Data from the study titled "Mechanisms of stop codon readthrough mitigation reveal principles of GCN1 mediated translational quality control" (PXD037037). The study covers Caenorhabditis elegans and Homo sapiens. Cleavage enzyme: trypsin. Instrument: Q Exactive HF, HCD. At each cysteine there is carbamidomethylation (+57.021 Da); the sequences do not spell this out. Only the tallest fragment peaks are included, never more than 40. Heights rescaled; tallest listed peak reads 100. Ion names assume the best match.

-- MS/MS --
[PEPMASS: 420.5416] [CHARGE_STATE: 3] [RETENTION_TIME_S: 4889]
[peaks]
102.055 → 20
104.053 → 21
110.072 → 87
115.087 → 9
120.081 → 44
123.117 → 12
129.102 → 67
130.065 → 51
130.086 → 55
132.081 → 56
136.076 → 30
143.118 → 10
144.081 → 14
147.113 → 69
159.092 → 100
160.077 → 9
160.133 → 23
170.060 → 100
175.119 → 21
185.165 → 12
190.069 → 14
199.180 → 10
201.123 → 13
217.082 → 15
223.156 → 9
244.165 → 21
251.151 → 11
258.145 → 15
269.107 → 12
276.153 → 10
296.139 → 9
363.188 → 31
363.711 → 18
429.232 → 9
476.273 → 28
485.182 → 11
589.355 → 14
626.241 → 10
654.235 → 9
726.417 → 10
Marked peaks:
147.113  y1 +K
276.153  y2 +E
363.188  y3 +S
476.273  y4 +L
589.355  y5 +I
726.417  y6 +H
363.711  y6^2
429.232  y7^2 +M
129.102  y1-H2O
130.086  y1-NH3
258.145  y2-H2O
201.123  internal-LS
217.082  internal-TD
223.156  internal-HI-CO
251.151  internal-HI
269.107  internal-MH
485.182  internal-TDMH
102.055  immonium E
104.053  immonium M
110.072  immonium H
159.092  immonium W
Leading candidate: WTDMHILSEK
Confidence: 0.99
Alternatives: none in contention
Mods: none
Formula: C56H86N14O17S
Calculated monoisotopic mass: 1258.6016 Da
Mass error: +1.1 ppm
Share of listed intensity explained: 57%
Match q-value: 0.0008
Organism: Caenorhabditis elegans
Stretches of unproven order: W1-D3